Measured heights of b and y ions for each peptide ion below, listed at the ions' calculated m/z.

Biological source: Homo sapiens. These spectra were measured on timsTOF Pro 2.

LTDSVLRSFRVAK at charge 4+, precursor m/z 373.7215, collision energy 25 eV
pico 639.37 intens. 100 y11++
pico 581.86 intens. 59 y10++
pico 538.34 intens. 54 y9++
pico 707.42 intens. 44 y6+
pico 488.81 intens. 38 y8++
pico 620.39 intens. 31 y5+
pico 473.32 intens. 29 y4+

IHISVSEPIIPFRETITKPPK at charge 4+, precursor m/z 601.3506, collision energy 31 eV
pico 657.38 intens. 100 y11++
pico 341.22 intens. 39 y3+
pico 818.99 intens. 34 y14++
pico 451.27 intens. 32 b4+
pico 251.15 intens. 28 b2+
pico 976.55 intens. 23 b9+
pico 550.33 intens. 22 b5+
pico 766.41 intens. 22 b7+
pico 713.92 intens. 21 y12++
pico 637.37 intens. 18 b6+
pico 432.23 intens. 15 b8++
pico 244.17 intens. 13 y2+
pico 364.23 intens. 13 b3+
pico 883.51 intens. 11 y15++
pico 1020.08 intens. 10 y18++
pico 863.46 intens. 9 b8+
pico 927.03 intens. 9 y16++
pico 570.36 intens. 9 y5+
pico 683.45 intens. 9 y6+
pico 1069.64 intens. 9 y9+
pico 469.31 intens. 8 y4+
pico 608.86 intens. 7 y10++
pico 784.49 intens. 6 y7+
pico 1216.70 intens. 6 y10+
pico 860.48 intens. 5 b15++
pico 976.56 intens. 4 y17++
pico 770.47 intens. 2 y13++

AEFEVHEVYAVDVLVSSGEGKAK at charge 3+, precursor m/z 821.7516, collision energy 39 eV
pico 763.39 intens. 100 y8+
pico 588.27 intens. 91 b10++
pico 875.96 intens. 81 y17++
pico 1104.50 intens. 80 b9+
pico 637.81 intens. 78 b11++
pico 994.03 intens. 78 y19++
pico 644.86 intens. 77 y13++
pico 382.20 intens. 77 y8++
pico 1288.71 intens. 75 y13+
pico 346.24 intens. 72 y3+
pico 801.40 intens. 69 b14++
pico 1488.70 intens. 69 b13+
pico 944.49 intens. 67 y18++
pico 431.74 intens. 64 y9++
pico 589.33 intens. 62 y6+
pico 488.28 intens. 61 y10++
pico 937.96 intens. 61 b17++
pico 1058.55 intens. 60 y20++
pico 744.85 intens. 56 b13++
pico 862.46 intens. 54 y9+
pico 975.55 intens. 53 y10+
pico 1132.08 intens. 52 y21++
pico 1274.61 intens. 49 b11+
pico 477.20 intens. 46 b4+
pico 1189.64 intens. 44 y12+
pico 1074.62 intens. 44 y11+
pico 471.22 intens. 42 b8++
pico 676.36 intens. 42 y7+
pico 842.37 intens. 36 b7+
pico 941.44 intens. 36 b8+
pico 966.47 intens. 36 b18++
pico 357.17 intens. 36 b6++
pico 1175.54 intens. 36 b10+
pico 1601.78 intens. 34 b14+
pico 894.45 intens. 28 b16++
pico 1389.63 intens. 25 b12+
pico 695.32 intens. 15 b12++
pico 532.31 intens. 7 y5+

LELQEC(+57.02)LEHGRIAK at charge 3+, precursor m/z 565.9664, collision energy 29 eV
pico 727.38 intens. 100 y12++
pico 606.81 intens. 86 y10++
pico 670.84 intens. 77 y11++
pico 791.90 intens. 77 y13++
pico 542.29 intens. 52 y9++
pico 1212.62 intens. 50 y10+
pico 775.39 intens. 49 b13++
pico 484.28 intens. 49 b4+
pico 923.54 intens. 49 y8+
pico 243.13 intens. 47 b2+
pico 544.36 intens. 46 y5+
pico 356.22 intens. 42 b3+
pico 681.42 intens. 42 y6+
pico 810.46 intens. 39 y7+
pico 331.23 intens. 25 y3+
pico 1083.57 intens. 22 y9+

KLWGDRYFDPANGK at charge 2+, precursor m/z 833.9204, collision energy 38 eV
pico 1181.57 intens. 100 b9+
pico 1182.55 intens. 80 y10+
pico 1349.66 intens. 59 b11+
pico 486.27 intens. 54 y5+
pico 601.29 intens. 45 y6+
pico 1239.58 intens. 43 y11+
pico 1425.65 intens. 34 y12+

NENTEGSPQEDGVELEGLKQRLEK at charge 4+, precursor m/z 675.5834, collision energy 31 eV
pico 749.93 intens. 100 y13++
pico 936.00 intens. 75 y16++
pico 984.52 intens. 69 y17++
pico 871.97 intens. 67 y15++
pico 459.18 intens. 52 b4+
pico 673.40 intens. 44 y5+
pico 550.82 intens. 42 y9++
pico 671.89 intens. 38 y11++
pico 807.45 intens. 38 y14++
pico 588.23 intens. 38 b5+
pico 545.34 intens. 37 y4+
pico 957.39 intens. 37 b9+
pico 732.28 intens. 32 b7+
pico 486.30 intens. 31 y8++
pico 645.25 intens. 30 b6+
pico 389.24 intens. 28 y3+
pico 1028.04 intens. 28 y18++
pico 829.33 intens. 28 b8+
pico 1056.55 intens. 28 y19++
pico 1213.73 intens. 28 y10+
pico 607.37 intens. 22 y10++
pico 971.60 intens. 17 y8+
pico 358.14 intens. 17 b3+
pico 1100.64 intens. 16 y9+
pico 1121.07 intens. 14 y20++
pico 721.42 intens. 7 y12++
pico 1342.77 intens. 3 y11+

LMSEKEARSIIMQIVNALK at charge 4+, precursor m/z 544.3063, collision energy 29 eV
pico 629.84 intens. 100 b11++
pico 759.39 intens. 55 b13++
pico 329.22 intens. 45 y6++
pico 461.21 intens. 39 b4+
pico 573.30 intens. 35 b10++
pico 544.35 intens. 34 y5+
pico 657.43 intens. 34 y6+
pico 958.01 intens. 33 b17++
pico 785.49 intens. 27 y7+
pico 1014.55 intens. 25 b18++
pico 695.37 intens. 23 b12++
pico 445.28 intens. 18 y4+
pico 331.23 intens. 17 y3+
pico 589.30 intens. 17 b5+
pico 1258.68 intens. 17 b11+
pico 1145.60 intens. 13 b10+

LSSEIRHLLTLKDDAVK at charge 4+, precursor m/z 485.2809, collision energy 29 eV
pico 412.22 intens. 100 b7++
pico 823.44 intens. 75 b7+
pico 432.25 intens. 73 y4+
pico 825.98 intens. 72 y14++
pico 547.27 intens. 70 y5+
pico 575.83 intens. 64 b10++
pico 1049.61 intens. 59 b9+
pico 889.50 intens. 56 y8+
pico 675.37 intens. 51 y6+
pico 936.53 intens. 44 b8+
pico 869.50 intens. 39 y15++
pico 1002.58 intens. 39 y9+
pico 788.45 intens. 34 y7+

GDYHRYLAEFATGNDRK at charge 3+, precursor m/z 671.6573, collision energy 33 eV
pico 553.26 intens. 100 b9++
pico 589.31 intens. 89 y5+
pico 761.39 intens. 70 y7+
pico 662.31 intens. 67 b11++
pico 690.35 intens. 65 y6+
pico 453.22 intens. 47 b7++
pico 454.73 intens. 43 y8++
pico 1105.51 intens. 36 b9+
pico 381.20 intens. 31 y7++
pico 345.68 intens. 31 y6++
pico 976.46 intens. 28 b8+
pico 712.83 intens. 27 b12++
pico 396.67 intens. 27 b6++
pico 488.74 intens. 23 b8++
pico 626.79 intens. 22 b10++
pico 1037.50 intens. 16 y9+
pico 855.88 intens. 16 b15++
pico 303.21 intens. 14 y2+
pico 629.28 intens. 14 b5+
pico 770.90 intens. 13 y13++
pico 519.25 intens. 12 y9++
pico 1108.54 intens. 12 y10+
pico 908.46 intens. 11 y8+
pico 473.18 intens. 11 b4+
pico 1252.57 intens. 8 b10+
pico 532.28 intens. 8 y4+
pico 554.77 intens. 7 y10++
pico 792.34 intens. 7 b6+
pico 692.85 intens. 7 y12++
pico 315.14 intens. 6 b5++
pico 798.37 intens. 6 b14++
pico 295.16 intens. 6 y5++
pico 978.47 intens. 5 y16++
pico 1323.61 intens. 5 b11+
pico 418.24 intens. 5 y3+
pico 839.43 intens. 5 y14++
pico 933.93 intens. 4 b16++
pico 905.43 intens. 4 b7+
pico 336.12 intens. 4 b3+
pico 611.31 intens. 4 y11++
pico 920.96 intens. 3 y15++
pico 1221.62 intens. 3 y11+
pico 1424.66 intens. 2 b12+
pico 741.34 intens. 2 b13++
pico 1384.69 intens. 1 y12+
pico 266.65 intens. 1 y4++

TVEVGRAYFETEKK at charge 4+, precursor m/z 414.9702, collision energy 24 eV
pico 472.74 intens. 100 y7++
pico 586.31 intens. 80 y9++
pico 664.35 intens. 79 y11++
pico 275.21 intens. 65 y2+
pico 728.88 intens. 57 y12++
pico 508.26 intens. 54 y8++
pico 634.34 intens. 50 y5+
pico 505.30 intens. 49 y4+
pico 781.41 intens. 44 y6+
pico 713.39 intens. 35 b7+
pico 1015.51 intens. 29 y8+
pico 944.47 intens. 27 y7+
pico 614.82 intens. 15 y10++

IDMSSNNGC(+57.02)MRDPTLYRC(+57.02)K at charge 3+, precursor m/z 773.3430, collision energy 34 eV
pico 604.81 intens. 100 y9++
pico 469.25 intens. 83 y7++
pico 892.90 intens. 77 y14++
pico 1102.97 intens. 74 y18++
pico 691.27 intens. 64 b12++
pico 626.31 intens. 60 y4+
pico 750.35 intens. 58 y11++
pico 1045.46 intens. 55 y17++
pico 979.94 intens. 52 y16++
pico 790.32 intens. 50 b14++
pico 778.86 intens. 47 y12++
pico 1381.53 intens. 42 b12+
pico 936.42 intens. 38 y15++
pico 835.88 intens. 35 y13++
pico 1052.52 intens. 34 y8+
pico 670.33 intens. 33 y10++
pico 1266.50 intens. 32 b11+
pico 937.49 intens. 32 y7+
pico 360.16 intens. 28 b3+
pico 739.39 intens. 24 y5+
pico 1110.40 intens. 13 b10+

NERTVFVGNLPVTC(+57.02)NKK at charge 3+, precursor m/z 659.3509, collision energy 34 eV
pico 846.45 intens. 100 b7+
pico 1017.51 intens. 81 b9+
pico 747.38 intens. 78 b6+
pico 846.45 intens. 71 y7+
pico 423.73 intens. 66 y7++
pico 565.80 intens. 62 y10++
pico 300.66 intens. 50 b5++
pico 615.34 intens. 50 y11++
pico 565.80 intens. 45 b10++
pico 375.20 intens. 44 y6++
pico 423.73 intens. 42 b7++
pico 650.33 intens. 41 y5+
pico 374.19 intens. 41 b6++
pico 537.29 intens. 38 y9++
pico 600.31 intens. 36 b5+
pico 480.27 intens. 35 y8++
pico 903.47 intens. 34 b8+
pico 452.24 intens. 31 b8++
pico 749.40 intens. 31 y6+
pico 509.26 intens. 27 b9++
pico 1130.60 intens. 27 y10+
pico 1229.67 intens. 25 y11+
pico 501.24 intens. 24 b4+
pico 788.93 intens. 24 y14++
pico 549.28 intens. 21 y4+
pico 959.53 intens. 21 y8+
pico 1130.60 intens. 19 b10+
pico 1073.58 intens. 18 y9+
pico 389.25 intens. 12 y3+